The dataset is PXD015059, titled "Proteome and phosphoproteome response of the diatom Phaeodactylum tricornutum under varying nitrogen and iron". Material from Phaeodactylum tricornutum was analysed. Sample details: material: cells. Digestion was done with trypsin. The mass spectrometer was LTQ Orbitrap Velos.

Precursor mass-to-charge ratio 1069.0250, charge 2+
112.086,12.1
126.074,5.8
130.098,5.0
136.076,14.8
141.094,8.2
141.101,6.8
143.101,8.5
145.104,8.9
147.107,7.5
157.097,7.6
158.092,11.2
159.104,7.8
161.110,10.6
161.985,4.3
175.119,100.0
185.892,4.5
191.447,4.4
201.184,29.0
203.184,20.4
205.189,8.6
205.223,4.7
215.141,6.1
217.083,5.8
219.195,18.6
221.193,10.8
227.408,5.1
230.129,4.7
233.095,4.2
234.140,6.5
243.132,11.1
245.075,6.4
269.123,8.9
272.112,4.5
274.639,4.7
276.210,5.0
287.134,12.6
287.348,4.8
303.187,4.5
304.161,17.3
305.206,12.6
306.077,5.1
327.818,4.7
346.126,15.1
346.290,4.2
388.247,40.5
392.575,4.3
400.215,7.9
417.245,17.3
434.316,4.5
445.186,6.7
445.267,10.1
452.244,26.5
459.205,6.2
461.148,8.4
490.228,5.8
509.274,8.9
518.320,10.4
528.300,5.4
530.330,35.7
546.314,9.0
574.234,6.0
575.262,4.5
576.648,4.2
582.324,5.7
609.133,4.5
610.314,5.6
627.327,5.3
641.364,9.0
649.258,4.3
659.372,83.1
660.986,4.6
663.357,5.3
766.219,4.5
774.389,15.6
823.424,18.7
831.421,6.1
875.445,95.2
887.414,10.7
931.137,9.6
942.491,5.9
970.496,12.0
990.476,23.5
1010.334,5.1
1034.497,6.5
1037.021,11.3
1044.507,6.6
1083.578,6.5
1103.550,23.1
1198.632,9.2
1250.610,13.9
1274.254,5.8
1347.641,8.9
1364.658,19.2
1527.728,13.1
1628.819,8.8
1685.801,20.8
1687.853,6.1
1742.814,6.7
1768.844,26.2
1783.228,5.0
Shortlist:
#1 (+304.21)-M(+15.99)GTYNFLDTDEIIER, probability 99%
Modified residues: an iTRAQ 8-plex tag on the N-terminus and oxidation on M1
Theoretical neutral mass: 2136.0352 Da
Mass error: +0.1 ppm
Matched intensity: 61%
Protein: shikimate kinase (PHATRDRAFT_49363, B7GAC8)
Residues: 110-124
Species: Phaeodactylum tricornutum
Neutral mass: 2136.035 Da
Fragment annotation:
175.119,y1
304.161,y2
417.245,y3
530.330,y4
659.372,y5
774.389,y6
875.445,y7
990.476,y8
1103.550,y9
1250.610,y10
1364.658,y11
1527.728,y12
1685.801,y14
452.244,b1
509.274,b2
610.314,b3
887.414,b5
1034.497,b6
158.092,y1-NH3
287.134,y2-NH3
400.215,y3-NH3
641.364,y5-H2O
1347.641,y11-NH3
445.267,b2-CH4SO
546.314,b3-CH4SO
823.424,b5-CH4SO
970.496,b6-CH4SO
1083.578,b7-CH4SO
582.324,a3
1037.021,precursor-CH4SO^2+
217.083,internal-DT
243.132,internal-EI
245.075,internal-DE
346.126,internal-TDE
459.205,internal-TDEI
461.148,internal-DTDE
490.228,internal-NFLD
112.086,immonium R-NH3
136.076,immonium Y